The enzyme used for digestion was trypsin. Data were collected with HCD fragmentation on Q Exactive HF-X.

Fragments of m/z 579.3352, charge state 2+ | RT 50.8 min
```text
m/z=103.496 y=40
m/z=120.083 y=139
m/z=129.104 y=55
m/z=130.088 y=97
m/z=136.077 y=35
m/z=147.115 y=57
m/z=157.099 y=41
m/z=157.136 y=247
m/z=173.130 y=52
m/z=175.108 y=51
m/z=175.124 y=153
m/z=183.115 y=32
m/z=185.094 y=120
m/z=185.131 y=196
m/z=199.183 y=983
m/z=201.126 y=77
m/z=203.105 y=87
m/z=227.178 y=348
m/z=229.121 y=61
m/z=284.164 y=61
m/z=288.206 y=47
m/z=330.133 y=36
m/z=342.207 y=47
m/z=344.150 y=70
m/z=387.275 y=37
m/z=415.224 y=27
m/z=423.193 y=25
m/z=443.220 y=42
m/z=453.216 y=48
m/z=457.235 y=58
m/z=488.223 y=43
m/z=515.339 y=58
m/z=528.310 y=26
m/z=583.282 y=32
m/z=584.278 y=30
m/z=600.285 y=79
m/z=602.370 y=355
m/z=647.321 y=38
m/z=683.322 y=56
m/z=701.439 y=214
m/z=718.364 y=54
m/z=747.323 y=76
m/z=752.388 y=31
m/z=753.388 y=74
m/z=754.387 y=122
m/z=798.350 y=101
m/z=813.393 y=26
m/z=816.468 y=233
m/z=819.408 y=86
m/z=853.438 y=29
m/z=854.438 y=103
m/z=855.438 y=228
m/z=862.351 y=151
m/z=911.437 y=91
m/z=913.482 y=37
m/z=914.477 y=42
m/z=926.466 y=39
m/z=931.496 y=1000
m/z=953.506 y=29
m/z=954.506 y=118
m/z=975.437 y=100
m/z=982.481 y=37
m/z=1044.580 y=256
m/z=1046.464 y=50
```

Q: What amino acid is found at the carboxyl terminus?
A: Arginine, i.e. R.

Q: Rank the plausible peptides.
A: ILDDVSQVLR (0.99)

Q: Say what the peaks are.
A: y1 = 175.124; a2 = 199.183; int LD-28 = 201.126; b2 = 227.178; int LD = 229.121; y2 = 288.206; int DDV = 330.133; b3 = 342.207; int LDD = 344.150; y3 = 387.275; int LDDV = 443.220; b4 = 457.235; y4 = 515.339; y5 = 602.370; y6 = 701.439; b7-18 = 753.388; y7 = 816.468; b8-17 = 853.438; y8-18 = 913.482; y8-17 = 914.477; y8 = 931.496; y9 = 1044.580
Probably mixed in: LALDM[+15.9949]FYDR, charge 2, m/z 580.28; its peaks: b2 = 185.131; y3 = 453.216; y4 = 600.285; y5 = 747.323; y6 = 862.351; y7 = 975.437